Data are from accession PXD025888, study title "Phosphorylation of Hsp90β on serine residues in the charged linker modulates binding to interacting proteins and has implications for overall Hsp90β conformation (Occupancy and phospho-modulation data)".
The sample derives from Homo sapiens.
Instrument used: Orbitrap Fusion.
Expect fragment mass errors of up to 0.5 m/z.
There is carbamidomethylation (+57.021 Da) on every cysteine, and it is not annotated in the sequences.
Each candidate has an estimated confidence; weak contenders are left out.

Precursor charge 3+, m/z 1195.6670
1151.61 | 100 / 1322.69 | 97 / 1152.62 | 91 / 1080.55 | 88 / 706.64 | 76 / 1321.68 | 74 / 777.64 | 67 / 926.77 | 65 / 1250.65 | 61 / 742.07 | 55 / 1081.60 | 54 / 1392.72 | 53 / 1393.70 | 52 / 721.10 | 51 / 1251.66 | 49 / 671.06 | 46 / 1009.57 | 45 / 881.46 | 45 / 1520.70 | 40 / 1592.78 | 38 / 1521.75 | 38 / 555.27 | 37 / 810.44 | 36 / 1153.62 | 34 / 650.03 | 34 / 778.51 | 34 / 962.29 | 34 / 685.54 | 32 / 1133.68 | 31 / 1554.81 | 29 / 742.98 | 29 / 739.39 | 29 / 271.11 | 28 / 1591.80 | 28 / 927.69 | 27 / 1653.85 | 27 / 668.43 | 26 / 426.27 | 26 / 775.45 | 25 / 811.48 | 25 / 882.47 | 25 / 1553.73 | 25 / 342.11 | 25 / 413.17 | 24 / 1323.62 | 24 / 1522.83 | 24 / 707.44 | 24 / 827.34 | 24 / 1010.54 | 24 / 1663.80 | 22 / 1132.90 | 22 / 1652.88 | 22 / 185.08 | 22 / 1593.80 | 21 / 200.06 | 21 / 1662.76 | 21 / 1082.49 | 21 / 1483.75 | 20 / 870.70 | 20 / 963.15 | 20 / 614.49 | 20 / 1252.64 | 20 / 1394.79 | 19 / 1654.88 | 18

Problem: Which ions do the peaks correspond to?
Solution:
mz,ion
185.08,y1
426.27,y3
555.27,y4
668.43,y5
739.39,y6
810.44,y7
881.46,y8
1009.57,y9
1080.55,y10
1151.61,y11
1250.65,y12
1321.68,y13
1392.72,y14
1520.70,y15
1591.80,y16
1662.76,y17
775.45,b8
671.06,b14++
706.64,b15++
742.07,b16++
1553.73,b17
777.64,b17++
1652.88,b18
827.34,b18++
926.77,b20++
962.29,b21++
1132.90,b25++
1322.69,b14-H2O
882.47,y8 isotope
1010.54,y9 isotope
1081.60,y10 isotope
1152.62,y11 isotope
1251.66,y12 isotope
1323.62,b14-H2O isotope
1393.70,y14 isotope
1521.75,y15 isotope
1554.81,b17 isotope
1653.85,b18 isotope
1663.80,y17 isotope

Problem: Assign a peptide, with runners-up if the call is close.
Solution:
1. LPVSLAGHPVVAAQAAAVQAAAAQAAVAAQAAALEQLR[Label:13C(6)15N(4)] (prob. 99%)

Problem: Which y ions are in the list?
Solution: y1, y3, y4, y5, y6, y7, y8, y9, y10, y11, y12, y13, y14, y15, y16 and y17.

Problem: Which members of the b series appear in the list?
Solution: b8, b14, b15, b16, b17, b18, b20, b21 and b25.

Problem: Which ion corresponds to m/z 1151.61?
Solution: What appears at m/z 1151.61 is y11, namely the last 11 residues (AAQAAALEQLR), charge 1+.